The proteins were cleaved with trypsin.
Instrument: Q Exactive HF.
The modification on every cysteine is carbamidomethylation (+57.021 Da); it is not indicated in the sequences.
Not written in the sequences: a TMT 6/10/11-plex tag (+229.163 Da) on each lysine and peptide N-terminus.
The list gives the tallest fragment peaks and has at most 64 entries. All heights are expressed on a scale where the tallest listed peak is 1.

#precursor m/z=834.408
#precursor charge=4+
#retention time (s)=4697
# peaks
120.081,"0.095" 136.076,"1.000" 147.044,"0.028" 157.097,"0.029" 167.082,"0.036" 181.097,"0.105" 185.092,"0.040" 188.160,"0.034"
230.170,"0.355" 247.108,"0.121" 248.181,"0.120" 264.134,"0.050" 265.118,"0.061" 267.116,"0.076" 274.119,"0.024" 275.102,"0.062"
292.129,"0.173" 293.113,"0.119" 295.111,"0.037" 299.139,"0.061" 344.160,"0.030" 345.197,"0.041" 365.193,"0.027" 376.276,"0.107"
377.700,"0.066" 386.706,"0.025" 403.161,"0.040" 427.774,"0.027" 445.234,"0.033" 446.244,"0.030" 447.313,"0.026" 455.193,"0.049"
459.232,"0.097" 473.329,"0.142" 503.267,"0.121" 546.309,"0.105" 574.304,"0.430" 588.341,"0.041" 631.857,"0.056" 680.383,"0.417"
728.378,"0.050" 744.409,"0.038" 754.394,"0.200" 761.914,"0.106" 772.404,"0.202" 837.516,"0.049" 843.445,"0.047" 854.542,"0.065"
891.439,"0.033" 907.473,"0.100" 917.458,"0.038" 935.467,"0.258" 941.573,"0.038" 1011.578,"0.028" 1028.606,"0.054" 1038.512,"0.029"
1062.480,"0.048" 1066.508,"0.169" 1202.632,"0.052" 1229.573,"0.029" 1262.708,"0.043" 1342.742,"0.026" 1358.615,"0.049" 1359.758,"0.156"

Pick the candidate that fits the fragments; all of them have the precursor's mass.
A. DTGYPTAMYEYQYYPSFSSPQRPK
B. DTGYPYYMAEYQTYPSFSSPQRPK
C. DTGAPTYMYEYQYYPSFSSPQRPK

C = DTGAPTYMYEYQYYPSFSSPQRPK.

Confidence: confident, 99%
Identified fragments:
ion	m/z
Y immonium	136.076
b4	574.304
y10 2+	680.383
cleaved tag	230.170
b7	935.467
b6	772.404
b6-H2O	754.394
internal YQ	292.129
b8	1066.508
y10	1359.758
y2	473.329
internal TY-H2O	247.108
b3	503.267
internal YE	293.113
y1	376.276
y11 2+	761.914
a4	546.309
y13 2+	907.473
F immonium	120.081
internal YM-CO	267.116
y5	854.542
internal YE-H2O	275.102
internal TY	265.118
y9 2+	631.857
y7	1028.606
internal YQ-CO	264.134
b10	1358.615
y5-NH3	837.516
internal YQY	455.193
y12 2+	843.445
y9	1262.708
y8 2+	588.341
b1	345.197
internal PS	185.092
b7-H2O	917.458
a6	744.409
y6	941.573
internal YM	295.111
internal PS-H2O	167.082
b2	446.244
a8	1038.512
internal PS-CO	157.097
b9	1229.573
y7-NH3	1011.578
y5 2+	427.774
y10-NH3	1342.742